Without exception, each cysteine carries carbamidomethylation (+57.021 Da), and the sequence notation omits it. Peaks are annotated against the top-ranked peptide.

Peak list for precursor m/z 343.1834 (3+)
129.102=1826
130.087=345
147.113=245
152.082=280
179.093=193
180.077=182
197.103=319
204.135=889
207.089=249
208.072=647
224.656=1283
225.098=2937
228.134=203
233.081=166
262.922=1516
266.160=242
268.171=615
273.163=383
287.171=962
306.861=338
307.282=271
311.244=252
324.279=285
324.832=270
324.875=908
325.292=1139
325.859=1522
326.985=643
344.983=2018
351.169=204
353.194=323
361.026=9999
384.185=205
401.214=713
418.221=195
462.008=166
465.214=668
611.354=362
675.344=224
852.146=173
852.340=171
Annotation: 147.113 y1+ +K, 204.135 y2+ +G, 351.169 y3+ +M[Oxidation], 465.214 y4+ +N, 675.344 y6+ +PL, 225.098 b2+ +SH, 353.194 b3+ +K, 129.102 y1-H2O+, 130.087 y1-NH3+, 287.171 y3-CH4SO+, 401.214 y4-CH4SO+, 611.354 y6-CH4SO+, 207.089 b2-H2O+, 273.163 b5-H2O++, 197.103 a2+
Rank 1: SHKPLNM[Oxidation]GK (very high)
Elemental formula: C43H74N14O13S
Monoisotopic mass: 1026.5280 Da
Precursor mass error: +0.3 ppm
Intensity explained: 31%
Backbone bonds with an ion: 6 of 8
Neutral mass: 1026.528 Da

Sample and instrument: The sample was prepared from Homo sapiens. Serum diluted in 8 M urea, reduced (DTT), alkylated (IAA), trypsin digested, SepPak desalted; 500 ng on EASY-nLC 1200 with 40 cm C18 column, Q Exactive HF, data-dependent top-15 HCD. Conditions of this sample: material: serum; clinical group: HLA-conferred type 1 diabetes risk. The protease used was trypsin. Which instrument and fragmentation? Q Exactive HF and HCD.